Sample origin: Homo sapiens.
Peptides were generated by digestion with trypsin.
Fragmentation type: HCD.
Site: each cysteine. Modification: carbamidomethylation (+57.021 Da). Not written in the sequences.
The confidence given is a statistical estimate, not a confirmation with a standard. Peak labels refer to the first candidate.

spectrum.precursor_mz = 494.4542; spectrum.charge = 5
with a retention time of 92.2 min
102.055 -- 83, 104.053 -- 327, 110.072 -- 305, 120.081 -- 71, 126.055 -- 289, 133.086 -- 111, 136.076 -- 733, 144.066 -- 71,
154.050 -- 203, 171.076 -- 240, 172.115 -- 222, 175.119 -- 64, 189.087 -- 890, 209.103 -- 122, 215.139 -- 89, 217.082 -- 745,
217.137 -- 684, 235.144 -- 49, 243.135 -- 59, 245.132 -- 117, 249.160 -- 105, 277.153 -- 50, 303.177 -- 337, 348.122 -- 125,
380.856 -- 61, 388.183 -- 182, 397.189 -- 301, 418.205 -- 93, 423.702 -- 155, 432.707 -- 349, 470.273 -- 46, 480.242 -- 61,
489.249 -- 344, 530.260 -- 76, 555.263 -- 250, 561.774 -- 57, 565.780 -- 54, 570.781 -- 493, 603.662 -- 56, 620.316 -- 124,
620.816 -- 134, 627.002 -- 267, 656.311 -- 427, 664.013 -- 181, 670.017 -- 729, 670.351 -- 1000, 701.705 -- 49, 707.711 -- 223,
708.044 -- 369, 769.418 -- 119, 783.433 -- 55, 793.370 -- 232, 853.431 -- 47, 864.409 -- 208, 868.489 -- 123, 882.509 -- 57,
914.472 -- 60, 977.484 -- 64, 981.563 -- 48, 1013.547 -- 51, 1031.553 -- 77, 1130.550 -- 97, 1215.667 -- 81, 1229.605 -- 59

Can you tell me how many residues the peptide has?
Residue count: 22.

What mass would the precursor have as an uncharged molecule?
From (m/z − 1.00728) × 5 we get 2467.235 Da.

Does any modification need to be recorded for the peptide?
Nope.

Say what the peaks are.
{"102.055": "immonium E", "104.053": "immonium M", "110.072": "immonium H", "136.076": "immonium Y", "175.119": "y1+", "189.087": "a2+", "209.103": "internal AH", "215.139": "internal IE-CO", "217.082": "b2+", "217.137": "internal MI-CO", "243.135": "internal IE", "245.132": "internal MI", "249.160": "internal YL-CO", "277.153": "internal YL", "303.177": "y3+", "348.122": "b3+", "380.856": "y10+++", "388.183": "y7-H2O++", "397.189": "y7++", "418.205": "y4+", "423.702": "y8-H2O++", "432.707": "y8++", "470.273": "internal EAIR", "480.242": "y9-H2O++", "489.249": "y9++", "530.260": "b9++", "555.263": "y5+", "561.774": "y10-H2O++", "565.780": "b10++", "570.781": "y10++", "620.316": "y11++", "620.816": "y11++ iso1", "627.002": "y17+++", "656.311": "y6+", "670.017": "y18+++", "670.351": "y18+++ iso1", "707.711": "y19+++", "708.044": "y19+++ iso1", "793.370": "y7+", "864.409": "y8+", "977.484": "y9+", "1130.550": "b10+"}

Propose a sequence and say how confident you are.
SEMIEAIREAVVYLAHTHDGAR
Estimated probability: 99%